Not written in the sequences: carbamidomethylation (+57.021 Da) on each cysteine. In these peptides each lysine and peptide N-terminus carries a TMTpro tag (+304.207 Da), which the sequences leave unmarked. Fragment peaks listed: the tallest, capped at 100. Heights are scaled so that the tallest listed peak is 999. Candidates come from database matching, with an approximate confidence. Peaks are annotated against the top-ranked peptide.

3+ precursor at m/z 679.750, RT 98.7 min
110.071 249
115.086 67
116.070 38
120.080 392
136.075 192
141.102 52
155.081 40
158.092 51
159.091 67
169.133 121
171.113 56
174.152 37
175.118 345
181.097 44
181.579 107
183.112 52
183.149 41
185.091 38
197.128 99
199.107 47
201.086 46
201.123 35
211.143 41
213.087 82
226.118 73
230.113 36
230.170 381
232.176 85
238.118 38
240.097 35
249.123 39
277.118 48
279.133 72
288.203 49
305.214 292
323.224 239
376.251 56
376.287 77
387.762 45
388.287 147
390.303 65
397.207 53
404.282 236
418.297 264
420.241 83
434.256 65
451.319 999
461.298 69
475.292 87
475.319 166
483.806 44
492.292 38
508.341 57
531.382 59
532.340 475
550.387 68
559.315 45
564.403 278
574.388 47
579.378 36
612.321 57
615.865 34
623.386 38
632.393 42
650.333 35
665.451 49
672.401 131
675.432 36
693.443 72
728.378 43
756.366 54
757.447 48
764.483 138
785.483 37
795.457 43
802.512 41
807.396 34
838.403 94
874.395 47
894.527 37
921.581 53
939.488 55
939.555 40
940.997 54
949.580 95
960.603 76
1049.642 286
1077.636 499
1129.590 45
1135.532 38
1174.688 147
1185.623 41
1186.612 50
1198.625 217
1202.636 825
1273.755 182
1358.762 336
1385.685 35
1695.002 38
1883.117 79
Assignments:
mz,ion
451.319,y1
564.403,y2
693.443,y3
764.483,y4
960.603,y6
802.512,b4
949.580,b5
475.292,b5^2+
1077.636,b6
1174.688,b7
1273.755,b8
675.432,y3-H2O
559.315,b2-NH3
672.401,b3-NH3
785.483,b4-NH3
921.581,a5
1049.642,a6
397.207,internal PVAE
120.080,immonium F
305.214,intact tag
Peptide call: RDLLFQPVAELK [firm]
Molecular formula: C82[13C]14H159N19[15N]4O24 | Monoisotopic mass: 2036.2279 Da | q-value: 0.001 | Protein match: ATP-dependent 6-phosphofructokinase, platelet type (Pfkp, Q9WUA3) | Residues: 724-735 | Measured neutral mass: 2036.228 Da | Order not fixed by the main ion series: R1-L4

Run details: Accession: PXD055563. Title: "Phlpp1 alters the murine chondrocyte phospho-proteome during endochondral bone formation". Taxonomy: Mus musculus. Experimental condition: material: chondrocytes; extract: total protein (unenriched); fraction: 02. Enzymatic digestion was performed using trypsin. Instrument = Orbitrap Fusion Lumos.